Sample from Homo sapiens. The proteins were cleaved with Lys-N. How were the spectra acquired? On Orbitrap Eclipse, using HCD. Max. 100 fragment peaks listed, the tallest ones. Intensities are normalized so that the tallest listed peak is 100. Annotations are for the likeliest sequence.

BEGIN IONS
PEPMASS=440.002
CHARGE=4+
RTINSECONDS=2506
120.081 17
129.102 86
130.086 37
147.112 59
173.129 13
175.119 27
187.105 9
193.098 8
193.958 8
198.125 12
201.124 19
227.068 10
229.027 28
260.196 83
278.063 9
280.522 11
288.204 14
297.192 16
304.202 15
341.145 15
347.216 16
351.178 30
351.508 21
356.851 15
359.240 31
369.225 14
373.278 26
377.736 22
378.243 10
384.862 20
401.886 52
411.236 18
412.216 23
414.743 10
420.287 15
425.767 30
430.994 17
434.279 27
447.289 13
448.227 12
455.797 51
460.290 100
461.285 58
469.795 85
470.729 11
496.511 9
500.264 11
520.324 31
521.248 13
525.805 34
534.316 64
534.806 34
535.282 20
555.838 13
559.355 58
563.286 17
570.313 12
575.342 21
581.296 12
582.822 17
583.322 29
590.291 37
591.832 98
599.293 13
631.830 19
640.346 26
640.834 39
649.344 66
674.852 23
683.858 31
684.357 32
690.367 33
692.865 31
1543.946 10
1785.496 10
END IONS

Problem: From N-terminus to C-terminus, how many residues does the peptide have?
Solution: Residue count: 15.

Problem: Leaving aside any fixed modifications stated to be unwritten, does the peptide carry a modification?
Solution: No, none.

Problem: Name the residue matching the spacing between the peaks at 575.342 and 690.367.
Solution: The residue mass of aspartate (D) is 115.027, which matches the gap of 115.025.

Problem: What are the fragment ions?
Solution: 147.112 is y1, 260.196 is y2, 373.278 is y3, 575.342 is y5, 690.367 is y6, 377.736 is b6++, 434.279 is b7++, 469.795 is b8++, 534.316 is b9++, 591.832 is b10++, 649.344 is b11++, 692.865 is b12++, 129.102 is y1-H2O, 130.086 is y1-NH3, 369.225 is b6-NH3++, 425.767 is b7-NH3++, 461.285 is b8-NH3++, 525.805 is b9-NH3++, 582.822 is b10-H2O++, 583.322 is b10-NH3++, 640.346 is b11-H2O++, 640.834 is b11-NH3++, 683.858 is b12-H2O++, 684.357 is b12-NH3++, 173.129 is internal SI-CO, 201.124 is internal SI

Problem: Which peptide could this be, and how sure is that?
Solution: KRIARELAEDDSILK (very strong)

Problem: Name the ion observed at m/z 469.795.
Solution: m/z 469.795 = b8++; the first 8 residues (KRIARELA), charge 2+.

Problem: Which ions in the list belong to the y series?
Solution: y1, y2, y3, y5 and y6.